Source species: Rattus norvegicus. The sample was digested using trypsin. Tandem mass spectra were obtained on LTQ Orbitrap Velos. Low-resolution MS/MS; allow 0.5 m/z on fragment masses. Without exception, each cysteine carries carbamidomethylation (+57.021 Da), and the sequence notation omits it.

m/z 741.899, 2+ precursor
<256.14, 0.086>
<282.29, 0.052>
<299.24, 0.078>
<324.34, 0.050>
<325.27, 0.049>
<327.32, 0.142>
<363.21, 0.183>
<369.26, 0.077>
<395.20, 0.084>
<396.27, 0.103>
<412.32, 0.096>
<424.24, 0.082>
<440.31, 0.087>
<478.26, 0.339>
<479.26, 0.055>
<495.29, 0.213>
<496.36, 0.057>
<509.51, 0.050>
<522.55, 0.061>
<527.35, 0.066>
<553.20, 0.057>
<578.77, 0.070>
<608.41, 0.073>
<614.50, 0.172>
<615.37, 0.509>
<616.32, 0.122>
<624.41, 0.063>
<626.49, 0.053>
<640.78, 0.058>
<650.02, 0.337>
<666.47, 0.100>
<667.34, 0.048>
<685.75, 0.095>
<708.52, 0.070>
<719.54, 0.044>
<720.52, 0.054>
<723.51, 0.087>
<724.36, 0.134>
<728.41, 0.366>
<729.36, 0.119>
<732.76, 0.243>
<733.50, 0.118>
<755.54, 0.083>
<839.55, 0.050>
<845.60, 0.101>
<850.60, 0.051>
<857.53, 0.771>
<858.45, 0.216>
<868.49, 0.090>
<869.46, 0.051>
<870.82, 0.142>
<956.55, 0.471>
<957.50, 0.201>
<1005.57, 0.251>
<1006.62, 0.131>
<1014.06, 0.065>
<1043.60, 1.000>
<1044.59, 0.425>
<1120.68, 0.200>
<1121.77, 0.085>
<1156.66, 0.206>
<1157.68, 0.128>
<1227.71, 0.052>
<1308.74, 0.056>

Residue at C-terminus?
The residue is arginine (R).

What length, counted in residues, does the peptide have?
14 amino acid residues.

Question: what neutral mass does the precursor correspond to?
M = (m/z − 1.00728) × 2 = 1481.783 Da.

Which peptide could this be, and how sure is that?
LAAALSVELHDTSR [very strong]

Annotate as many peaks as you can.
256.14 → b3
299.24 → a4
327.32 → b4
363.21 → y3
412.32 → a5
440.31 → b5
478.26 → y4
479.26 → y4 M+1
509.51 → b6-H2O
522.55 → y9(2+)
527.35 → b6
578.77 → y10(2+)
608.41 → b7-H2O
614.50 → y11(2+)
615.37 → y5
616.32 → y5 M+1
626.49 → b7
650.02 → y12(2+)
685.75 → y13(2+)
728.41 → y6
729.36 → y6 M+1
732.76 → prec-H2O(2+)
755.54 → b8
839.55 → y7-H2O
850.60 → b9-H2O
857.53 → y7
858.45 → y7 M+1
868.49 → b9
869.46 → b9 M+1
956.55 → y8
957.50 → y8 M+1
1005.57 → b10
1006.62 → b10 M+1
1043.60 → y9
1044.59 → y9 M+1
1120.68 → b11
1121.77 → b11 M+1
1156.66 → y10
1157.68 → y10 M+1
1227.71 → y11
1308.74 → b13

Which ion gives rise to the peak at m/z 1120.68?
m/z: 1120.68 | Ion: b11 | Description: the first 11 residues (LAAALSVELHD), charge 1+

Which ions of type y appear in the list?
y3, y4, y5, y6, y7, y8, y9, y10, y11, y12 and y13.